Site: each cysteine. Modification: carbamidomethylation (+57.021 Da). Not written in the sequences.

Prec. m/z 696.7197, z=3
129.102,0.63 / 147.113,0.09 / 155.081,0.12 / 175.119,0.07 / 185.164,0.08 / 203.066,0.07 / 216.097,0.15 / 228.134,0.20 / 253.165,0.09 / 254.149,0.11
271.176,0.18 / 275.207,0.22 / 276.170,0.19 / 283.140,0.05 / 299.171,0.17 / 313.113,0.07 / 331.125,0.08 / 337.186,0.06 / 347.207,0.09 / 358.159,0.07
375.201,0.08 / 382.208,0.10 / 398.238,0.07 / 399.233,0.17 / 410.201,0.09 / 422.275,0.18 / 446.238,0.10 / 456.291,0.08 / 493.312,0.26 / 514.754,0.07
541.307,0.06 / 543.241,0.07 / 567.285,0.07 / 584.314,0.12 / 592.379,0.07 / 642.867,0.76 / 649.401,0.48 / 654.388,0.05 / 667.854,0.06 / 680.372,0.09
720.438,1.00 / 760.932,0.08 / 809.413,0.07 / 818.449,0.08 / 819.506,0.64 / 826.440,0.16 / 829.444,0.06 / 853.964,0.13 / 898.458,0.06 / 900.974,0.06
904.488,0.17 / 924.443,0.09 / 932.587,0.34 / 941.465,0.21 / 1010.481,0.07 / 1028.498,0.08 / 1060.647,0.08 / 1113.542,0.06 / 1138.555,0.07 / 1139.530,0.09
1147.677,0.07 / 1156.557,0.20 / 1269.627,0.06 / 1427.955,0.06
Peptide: [+43.0058]-KVQGGALEDSQLVAGVAFKK (0.99)
Molecular formula: C92H154N26O29 | Mass error: -0.1 ppm | Share of listed intensity explained: 75% | Bond coverage: 15 of 19 | Source protein: T-complex protein 1 subunit eta (CCT7, Q99832) | Order not shown by the fragments: K1-V2, G4-A6, L7-E8
Assigned peaks:
129.102	y1-H2O
147.113	y1
203.066	int DS
216.097	int SQ
228.134	int VQ
253.165	b2-H2O
254.149	b2-NH3
271.176	b2
275.207	y2
276.170	int FK
299.171	int GGAL
313.113	int DSQ-H2O
331.125	int DSQ
347.207	int AFK
358.159	int LED
375.201	int GVAF
382.208	b3-NH3
399.233	b3
422.275	y3
493.312	y4
514.754	b10 2+
567.285	b6-NH3
584.314	b6
592.379	y5
649.401	y6
680.372	b7-NH3
720.438	y7
809.413	b8-NH3
819.506	y8
826.440	b8
900.974	y18-NH3 2+
924.443	b9-NH3
932.587	y9
941.465	b9
1010.481	b10-H2O
1028.498	b10
1060.647	y10
1138.555	b11-H2O
1139.530	b11-NH3
1147.677	y11
1156.557	b11

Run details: The sample originates from Homo sapiens. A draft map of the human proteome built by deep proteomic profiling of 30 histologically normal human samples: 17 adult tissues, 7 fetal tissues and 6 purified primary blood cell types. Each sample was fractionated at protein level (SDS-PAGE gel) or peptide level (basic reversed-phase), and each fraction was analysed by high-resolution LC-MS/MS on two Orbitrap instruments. The sample: clinical group: histologically normal; time: fetal; material: testis; extract: basic reversed-phase peptide fractionation; method: basic reversed-phase fractionation, LTQ Orbitrap Elite; fraction: 08. Protein digestion was performed with trypsin. Fragmented using HCD.